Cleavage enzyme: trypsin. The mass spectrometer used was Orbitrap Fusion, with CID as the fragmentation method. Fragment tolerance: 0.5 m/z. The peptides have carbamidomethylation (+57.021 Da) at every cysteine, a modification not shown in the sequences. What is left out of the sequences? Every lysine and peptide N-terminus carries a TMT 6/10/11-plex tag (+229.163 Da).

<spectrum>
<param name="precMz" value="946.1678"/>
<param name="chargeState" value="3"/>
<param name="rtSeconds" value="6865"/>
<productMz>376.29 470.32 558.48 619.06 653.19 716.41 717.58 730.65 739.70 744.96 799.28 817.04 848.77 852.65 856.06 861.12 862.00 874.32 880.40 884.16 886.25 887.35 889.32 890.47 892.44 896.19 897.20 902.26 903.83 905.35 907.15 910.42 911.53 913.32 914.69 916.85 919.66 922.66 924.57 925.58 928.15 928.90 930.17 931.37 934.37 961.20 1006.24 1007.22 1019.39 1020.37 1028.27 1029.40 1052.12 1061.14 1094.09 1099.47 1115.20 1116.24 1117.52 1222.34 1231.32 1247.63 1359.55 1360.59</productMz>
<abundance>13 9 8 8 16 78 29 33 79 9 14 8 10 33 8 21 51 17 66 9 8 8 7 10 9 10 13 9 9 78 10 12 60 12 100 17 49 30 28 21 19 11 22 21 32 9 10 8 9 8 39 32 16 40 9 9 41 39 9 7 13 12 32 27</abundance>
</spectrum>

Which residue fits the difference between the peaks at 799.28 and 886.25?
Gap 86.97: serine (S), residue mass 87.03.

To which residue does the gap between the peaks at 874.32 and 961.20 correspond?
The step is 86.88; serine (S) has residue mass 87.03 and matches it.

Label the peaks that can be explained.
739.70 (y13++); 905.35 (y16++); 716.41 (y5); 1115.20 (b10); 1061.14 (b20++); 1028.27 (b9); 1359.55 (b12); 1029.40 (b9 isotope); 717.58 (y5 isotope); 1360.59 (b12 isotope); 874.32 (y7); 1052.12 (b20-H2O++); 799.28 (b6); 1231.32 (b24++); 376.29 (y1); 961.20 (y8); 1019.39 (y19++); 886.25 (b7); 817.04 (y6); 619.06 (y4)

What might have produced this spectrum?
NPGTTVSAASPFPQGSFSGTPGSVK (prob. 0.99)

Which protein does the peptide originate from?
Protein AF-10 (MLLT10, P55197), residues 337 to 361.

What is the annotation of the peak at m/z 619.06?
The ion y4 gives the peak at m/z 619.06; it corresponds to the last 4 residues (GSVK), charge 1+.

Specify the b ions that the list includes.
b6, b7, b9, b10, b12, b20 and b24.